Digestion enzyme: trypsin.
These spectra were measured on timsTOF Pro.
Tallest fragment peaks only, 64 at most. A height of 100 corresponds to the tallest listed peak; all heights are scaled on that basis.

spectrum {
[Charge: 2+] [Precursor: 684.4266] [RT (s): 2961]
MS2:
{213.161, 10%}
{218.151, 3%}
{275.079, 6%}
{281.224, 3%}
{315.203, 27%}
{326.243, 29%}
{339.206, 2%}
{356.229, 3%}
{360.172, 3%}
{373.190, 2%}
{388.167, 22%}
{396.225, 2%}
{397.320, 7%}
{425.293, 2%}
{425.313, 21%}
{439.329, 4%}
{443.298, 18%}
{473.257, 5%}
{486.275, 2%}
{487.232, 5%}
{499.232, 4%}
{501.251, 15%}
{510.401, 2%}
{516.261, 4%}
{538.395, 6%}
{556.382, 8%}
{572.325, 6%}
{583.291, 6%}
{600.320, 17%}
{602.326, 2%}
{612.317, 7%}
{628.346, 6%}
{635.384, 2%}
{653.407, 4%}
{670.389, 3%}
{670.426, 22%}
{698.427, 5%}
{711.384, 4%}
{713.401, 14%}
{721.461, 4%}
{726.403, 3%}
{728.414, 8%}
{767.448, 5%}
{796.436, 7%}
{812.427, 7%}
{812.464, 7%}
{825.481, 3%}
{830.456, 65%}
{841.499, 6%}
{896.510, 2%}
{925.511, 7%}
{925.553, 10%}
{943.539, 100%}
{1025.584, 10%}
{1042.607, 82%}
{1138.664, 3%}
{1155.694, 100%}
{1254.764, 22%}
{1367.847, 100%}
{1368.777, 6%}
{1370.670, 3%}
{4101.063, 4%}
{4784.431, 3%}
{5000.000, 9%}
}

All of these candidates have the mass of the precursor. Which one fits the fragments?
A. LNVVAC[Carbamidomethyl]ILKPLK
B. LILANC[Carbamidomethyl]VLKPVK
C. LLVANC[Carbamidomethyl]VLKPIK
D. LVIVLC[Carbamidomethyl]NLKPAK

Answer D: LVIVLC[Carbamidomethyl]NLKPAK.

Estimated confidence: firm, 99%
Fragment matches:
1367.847 parent
943.539 y8
1155.694 y10
1042.607 y9
830.456 y7
326.243 b3
315.203 y3
670.426 y6
1254.764 y11
388.167 int LC[Carbamidomethyl]N
425.313 b4
443.298 y4
501.251 int LC[Carbamidomethyl]NL
1025.584 y9-NH3
213.161 b2
925.553 b8
556.382 y5
812.464 b7
397.320 a4
538.395 b5
275.079 int C[Carbamidomethyl]N
698.427 b6
487.232 int VLC[Carbamidomethyl]N
516.261 int C[Carbamidomethyl]NLK
218.151 y2
356.229 int NLK
1138.664 y10-NH3
510.401 a5
486.275 int IVLC[Carbamidomethyl]
373.190 int VLC[Carbamidomethyl]